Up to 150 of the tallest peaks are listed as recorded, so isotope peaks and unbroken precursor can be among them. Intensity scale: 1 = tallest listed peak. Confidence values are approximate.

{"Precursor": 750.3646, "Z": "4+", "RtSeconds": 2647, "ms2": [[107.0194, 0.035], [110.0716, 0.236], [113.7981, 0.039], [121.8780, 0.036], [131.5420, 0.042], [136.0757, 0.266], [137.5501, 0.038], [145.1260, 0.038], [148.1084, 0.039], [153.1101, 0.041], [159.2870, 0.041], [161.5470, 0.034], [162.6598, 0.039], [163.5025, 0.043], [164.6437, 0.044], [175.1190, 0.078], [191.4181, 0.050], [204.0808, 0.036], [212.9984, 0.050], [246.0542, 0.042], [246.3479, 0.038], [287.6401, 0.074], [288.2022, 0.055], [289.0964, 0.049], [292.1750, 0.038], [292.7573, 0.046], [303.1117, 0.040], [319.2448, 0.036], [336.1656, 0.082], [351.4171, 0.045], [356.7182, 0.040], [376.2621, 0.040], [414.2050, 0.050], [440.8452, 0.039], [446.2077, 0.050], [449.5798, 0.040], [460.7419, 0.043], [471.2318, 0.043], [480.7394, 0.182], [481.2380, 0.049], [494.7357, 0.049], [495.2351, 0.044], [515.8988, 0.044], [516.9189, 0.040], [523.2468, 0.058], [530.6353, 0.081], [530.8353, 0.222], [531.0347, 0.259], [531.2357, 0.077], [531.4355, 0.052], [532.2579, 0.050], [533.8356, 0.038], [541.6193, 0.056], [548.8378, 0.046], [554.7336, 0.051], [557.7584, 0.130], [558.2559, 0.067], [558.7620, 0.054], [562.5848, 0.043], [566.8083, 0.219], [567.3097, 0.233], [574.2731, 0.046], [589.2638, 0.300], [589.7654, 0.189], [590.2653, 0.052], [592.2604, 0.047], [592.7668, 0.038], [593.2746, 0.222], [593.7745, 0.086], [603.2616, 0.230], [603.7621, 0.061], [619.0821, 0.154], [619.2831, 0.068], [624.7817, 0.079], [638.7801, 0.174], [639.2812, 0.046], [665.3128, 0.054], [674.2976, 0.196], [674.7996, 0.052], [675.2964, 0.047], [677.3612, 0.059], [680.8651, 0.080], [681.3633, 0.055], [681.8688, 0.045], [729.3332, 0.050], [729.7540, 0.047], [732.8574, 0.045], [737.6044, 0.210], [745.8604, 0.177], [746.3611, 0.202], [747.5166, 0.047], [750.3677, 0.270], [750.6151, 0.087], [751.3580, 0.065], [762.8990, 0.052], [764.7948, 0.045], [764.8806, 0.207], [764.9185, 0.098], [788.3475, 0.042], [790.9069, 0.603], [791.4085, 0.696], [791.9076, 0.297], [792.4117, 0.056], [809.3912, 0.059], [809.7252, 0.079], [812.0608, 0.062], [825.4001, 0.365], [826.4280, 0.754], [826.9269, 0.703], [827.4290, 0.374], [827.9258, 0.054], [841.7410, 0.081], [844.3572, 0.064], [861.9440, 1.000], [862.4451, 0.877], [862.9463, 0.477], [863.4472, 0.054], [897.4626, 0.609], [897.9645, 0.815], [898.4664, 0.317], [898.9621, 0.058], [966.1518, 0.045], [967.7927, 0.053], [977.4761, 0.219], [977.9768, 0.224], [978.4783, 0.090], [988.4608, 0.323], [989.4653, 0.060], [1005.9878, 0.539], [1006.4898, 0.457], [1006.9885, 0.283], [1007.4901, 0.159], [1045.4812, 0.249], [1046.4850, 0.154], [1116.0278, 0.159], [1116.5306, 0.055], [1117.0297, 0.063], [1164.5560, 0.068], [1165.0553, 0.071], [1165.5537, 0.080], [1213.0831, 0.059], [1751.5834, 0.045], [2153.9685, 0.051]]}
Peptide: PGGAHGPPPGYGC[+57.0215]AAAGYLDGRLEPLYER
Estimated confidence: 0.99
Formula: C133H196N38O40S
Monoisotopic mass: 2997.4192 Da
Error: +3.4 ppm
Explained intensity: 70%
Labelled peaks: imm. H (110.0716), imm. Y (136.0757), y(1) (175.1190), b(7)^2 (287.6401), GC[+57.0215]A internal (289.0964), C[+57.0215]AA internal (303.1117), b(8)^2 (336.1656), b(11)^2 (494.7357), b(11)^2+i (495.2351), b(12)^2 (523.2468), y(9)^2 (566.8083), y(9)^2+i (567.3097), b(7) (574.2731), b(13)^2 (603.2616), b(13)^2+i (603.7621), b(14)^2 (638.7801), b(14)^2+i (639.2812), b(15)^2 (674.2976), b(15)^2+i (674.7996), b(15)^2+2i (675.2964), y(5) (677.3612), y(11)^2 (680.8651), y(11)^2+i (681.3633), y(11)^2+2i (681.8688), prec-H2O^4 (745.8604), y(13)^2 (790.9069), y(13)^2+i (791.4085), y(13)^2+2i (791.9076), y(13)^2+3i (792.4117), b(10) (825.4001), y(14)^2 (826.4280), y(14)^2+i (826.9269), y(14)^2+2i (827.4290), y(14)^2+3i (827.9258), y(15)^2 (861.9440), y(15)^2+i (862.4451), y(15)^2+2i (862.9463), y(15)^2+3i (863.4472), y(16)^2 (897.4626), y(16)^2+i (897.9645), y(16)^2+2i (898.4664), y(16)^2+3i (898.9621), y(28)^3 (967.7927), y(17)^2 (977.4761), y(17)^2+i (977.9768), y(17)^2+2i (978.4783), b(11) (988.4608), b(11)+i (989.4653), y(18)^2 (1005.9878), y(18)^2+i (1006.4898), y(18)^2+2i (1006.9885), y(18)^2+3i (1007.4901), b(12) (1045.4812), b(12)+i (1046.4850), y(20)^2 (1116.0278), y(20)^2+i (1116.5306), y(20)^2+2i (1117.0297), y(21)^2 (1164.5560), y(21)^2+i (1165.0553), y(21)^2+2i (1165.5537), y(22)^2 (1213.0831)

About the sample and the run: Biological source: Homo sapiens. Conditions of this sample: strain: U2OS; material: cells; extract: SUMO-modified peptides enriched; method: Q Exactive HF, fractionated; fraction: fraction 5. MS/MS fragmentation: HCD.